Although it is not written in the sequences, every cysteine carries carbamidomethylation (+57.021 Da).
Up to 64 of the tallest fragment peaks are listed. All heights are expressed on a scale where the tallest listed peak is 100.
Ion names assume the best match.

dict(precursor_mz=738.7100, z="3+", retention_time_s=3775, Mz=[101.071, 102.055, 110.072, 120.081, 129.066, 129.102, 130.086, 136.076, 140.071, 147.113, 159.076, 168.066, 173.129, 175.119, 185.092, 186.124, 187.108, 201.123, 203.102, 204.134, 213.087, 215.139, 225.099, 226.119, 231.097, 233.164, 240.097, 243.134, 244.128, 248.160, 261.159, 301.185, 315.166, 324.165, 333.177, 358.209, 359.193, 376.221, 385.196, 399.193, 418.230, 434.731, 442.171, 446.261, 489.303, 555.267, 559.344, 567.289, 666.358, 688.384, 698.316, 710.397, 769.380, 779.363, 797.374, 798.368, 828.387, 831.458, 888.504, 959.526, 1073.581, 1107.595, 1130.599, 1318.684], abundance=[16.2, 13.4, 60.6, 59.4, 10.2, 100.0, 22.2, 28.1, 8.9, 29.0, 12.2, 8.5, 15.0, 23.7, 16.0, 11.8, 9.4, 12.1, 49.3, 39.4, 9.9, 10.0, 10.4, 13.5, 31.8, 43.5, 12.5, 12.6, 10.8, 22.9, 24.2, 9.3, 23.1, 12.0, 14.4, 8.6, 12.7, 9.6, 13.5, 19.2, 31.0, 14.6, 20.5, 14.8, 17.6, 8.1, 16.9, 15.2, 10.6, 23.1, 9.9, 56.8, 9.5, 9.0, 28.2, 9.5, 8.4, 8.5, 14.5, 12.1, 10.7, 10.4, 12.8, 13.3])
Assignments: 129.102 = y_1-H2O; 110.072 = H immonium; 203.102 = a_2; 204.134 = y_2; 231.097 = b_2; 147.113 = y_1; 797.374 = b_7; 688.384 = y_6; 315.166 = y_3-H2O; 130.086 = y_1-NH3; 399.193 = b_7++; 559.344 = y_5; 446.261 = y_4; 888.504 = y_8; 333.177 = y_3; 102.055 = E immonium; 1318.684 = y_14; 1130.599 = y_12; 324.165 = internal VSH; 186.124 = y_2-H2O; 1073.581 = y_11; 213.087 = b_2-H2O; 769.380 = a_7; 187.108 = y_2-NH3; 779.363 = b_7-H2O
Suggested sequence: TEDKVSHVSTGGGASLELLEGK (high, 99%)
Molecular formula: C93H156N26O36; Calculated monoisotopic mass: 2213.1176 Da; Matched intensity: 48%; Backbone bonds with an ion: 12 of 21; Precursor neutral mass: 2213.108 Da

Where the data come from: The sample originates from Homo sapiens. Recorded for this sample: material: peripheral blood mononuclear cells; treatment: inflammatory stimulation; extract: cytoplasmic protein fraction; method: Q Exactive, shotgun LC-MS/MS. Ion dissociation was performed by HCD.